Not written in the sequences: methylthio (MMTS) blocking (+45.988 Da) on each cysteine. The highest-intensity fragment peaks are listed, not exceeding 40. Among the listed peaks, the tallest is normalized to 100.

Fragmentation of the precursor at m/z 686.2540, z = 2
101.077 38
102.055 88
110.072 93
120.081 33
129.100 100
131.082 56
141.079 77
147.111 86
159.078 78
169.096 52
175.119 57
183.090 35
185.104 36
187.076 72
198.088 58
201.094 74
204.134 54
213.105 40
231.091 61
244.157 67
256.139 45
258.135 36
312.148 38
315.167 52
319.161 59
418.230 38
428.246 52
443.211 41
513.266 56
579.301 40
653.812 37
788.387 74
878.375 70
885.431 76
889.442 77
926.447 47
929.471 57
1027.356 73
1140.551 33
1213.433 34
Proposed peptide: GTGECSDEEVDGK
Conf.: near certain
Mods: only the fixed ones; Elemental formula: C51H82N14O26S2; Monoisotopic mass: 1370.4966 Da; Explained intensity: 27%; Backbone bonds with an ion: 6 of 12; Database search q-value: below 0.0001; Protein's organism: Gallus gallus; Neutral mass: 1370.493 Da; Residues whose order the peaks leave open: G1-T2, G3-C5, S6-E9
Peak assignments:
  147.111 y1
  204.134 y2
  319.161 y3
  418.230 y4
  878.375 y8
  1213.433 y11
  159.078 b2
  198.088 b3-H2O
  131.082 a2
  102.055 Imm-E

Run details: Species of origin: Gallus gallus. Conditions of this sample: strain: specific-pathogen-free White Leghorn; material: spleen; time: 4 days post-infection. The sample was digested using trypsin. The instrument was Q Exactive.